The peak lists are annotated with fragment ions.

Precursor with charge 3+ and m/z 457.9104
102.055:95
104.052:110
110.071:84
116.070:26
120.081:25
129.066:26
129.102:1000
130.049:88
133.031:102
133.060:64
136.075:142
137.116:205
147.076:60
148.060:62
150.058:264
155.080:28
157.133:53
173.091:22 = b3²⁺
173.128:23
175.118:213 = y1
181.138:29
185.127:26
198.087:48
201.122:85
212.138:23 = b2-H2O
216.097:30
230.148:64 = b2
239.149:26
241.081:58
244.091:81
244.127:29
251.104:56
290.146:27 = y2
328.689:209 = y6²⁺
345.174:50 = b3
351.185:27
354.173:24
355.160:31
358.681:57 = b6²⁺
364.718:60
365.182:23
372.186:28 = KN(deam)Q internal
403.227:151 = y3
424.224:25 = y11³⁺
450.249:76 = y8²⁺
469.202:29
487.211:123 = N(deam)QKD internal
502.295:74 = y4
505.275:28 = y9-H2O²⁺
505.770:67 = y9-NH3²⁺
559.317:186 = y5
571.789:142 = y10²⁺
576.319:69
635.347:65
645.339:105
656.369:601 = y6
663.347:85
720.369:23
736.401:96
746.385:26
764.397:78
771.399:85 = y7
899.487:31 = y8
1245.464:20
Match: TKN(deam)QKDPGVLDR (confidence 0.95)
Modified residues: deamidation on N3 | Calculated monoisotopic mass: 1370.7154 Da | Error: -4.4 ppm | Share of listed intensity explained: 38% | Cleavages seen: 11 of 11 | Species: Homo sapiens | Residues the ladder does not order: none

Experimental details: Source organism: Homo sapiens. Sample details: material: cell lysate; method: SILAC, Q Exactive; silac pair: MCF-10A vs MCF-7. Note that fragmentation was by HCD.